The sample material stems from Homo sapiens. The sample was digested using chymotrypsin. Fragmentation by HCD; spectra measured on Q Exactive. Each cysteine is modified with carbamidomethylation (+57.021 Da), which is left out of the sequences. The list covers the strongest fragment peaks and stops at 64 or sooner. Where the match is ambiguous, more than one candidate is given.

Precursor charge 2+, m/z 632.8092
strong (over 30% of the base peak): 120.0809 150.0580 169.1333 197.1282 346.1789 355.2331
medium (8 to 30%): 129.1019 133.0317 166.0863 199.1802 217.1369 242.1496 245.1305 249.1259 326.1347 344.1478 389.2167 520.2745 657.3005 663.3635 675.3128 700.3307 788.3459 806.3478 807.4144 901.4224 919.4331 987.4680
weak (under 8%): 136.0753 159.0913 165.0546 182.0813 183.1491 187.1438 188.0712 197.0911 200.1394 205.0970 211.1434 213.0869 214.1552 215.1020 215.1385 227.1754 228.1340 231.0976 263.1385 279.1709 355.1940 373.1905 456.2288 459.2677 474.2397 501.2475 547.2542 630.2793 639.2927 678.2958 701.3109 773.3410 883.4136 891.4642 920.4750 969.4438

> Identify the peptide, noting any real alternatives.
MLQGASSMLPVM
Match confidence: 99%
Competing matches: none in contention

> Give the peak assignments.
150.06 y1 | 217.14 a2 | 245.13 b2 | 249.13 y2 | 346.18 y3 | 373.19 b3 | 459.27 y4 | 501.25 b5 | 657.30 b7-H2O | 675.31 b7 | 788.35 b8-H2O | 806.35 b8 | 901.42 b9-H2O | 919.43 b9

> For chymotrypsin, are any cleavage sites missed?
Missed cleavages: 1; C-terminal to L2.

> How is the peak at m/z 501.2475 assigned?
The ion at m/z 501.2475 is b5, corresponding to the first 5 residues (MLQGA), charge 1+.

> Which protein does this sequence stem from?
28S rRNA (cytosine(4447)-C(5))-methyltransferase (NOP2, P46087), residues 367 to 378.

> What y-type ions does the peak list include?
y1, y2, y3 and y4.